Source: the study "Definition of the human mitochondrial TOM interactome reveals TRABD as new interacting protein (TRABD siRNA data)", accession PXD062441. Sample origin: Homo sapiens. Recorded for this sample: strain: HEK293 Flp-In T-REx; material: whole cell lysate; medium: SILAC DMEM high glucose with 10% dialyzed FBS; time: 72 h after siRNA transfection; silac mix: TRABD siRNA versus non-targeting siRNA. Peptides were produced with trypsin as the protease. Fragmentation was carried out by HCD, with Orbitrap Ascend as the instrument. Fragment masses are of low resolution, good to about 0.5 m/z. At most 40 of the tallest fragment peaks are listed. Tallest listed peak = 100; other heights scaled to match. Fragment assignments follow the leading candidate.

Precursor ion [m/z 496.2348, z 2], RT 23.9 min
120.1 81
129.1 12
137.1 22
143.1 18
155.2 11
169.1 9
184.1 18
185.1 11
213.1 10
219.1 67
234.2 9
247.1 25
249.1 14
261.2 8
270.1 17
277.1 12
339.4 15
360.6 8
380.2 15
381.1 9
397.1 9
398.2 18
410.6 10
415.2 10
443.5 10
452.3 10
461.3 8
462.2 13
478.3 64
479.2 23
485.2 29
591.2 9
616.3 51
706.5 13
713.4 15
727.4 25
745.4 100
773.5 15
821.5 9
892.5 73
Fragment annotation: 155.2 -> y1 | 270.1 -> y2 | 398.2 -> y3 | 485.2 -> y4 | 616.3 -> y5 | 745.4 -> y6 | 892.5 -> y7 | 247.1 -> b2 | 137.1 -> y1-H2O | 380.2 -> y3-H2O | 727.4 -> y6-H2O | 219.1 -> a2 | 120.1 -> immonium F
Candidate sequences:
1. VFEMSQDK(+8.01), probability 99%
Formula: C36[13C]6H66N8[15N]2O15S
Mass error: -2.2 ppm
From protein: DNA replication licensing factor MCM6 (MCM6, Q14566)
Order taken from the database: none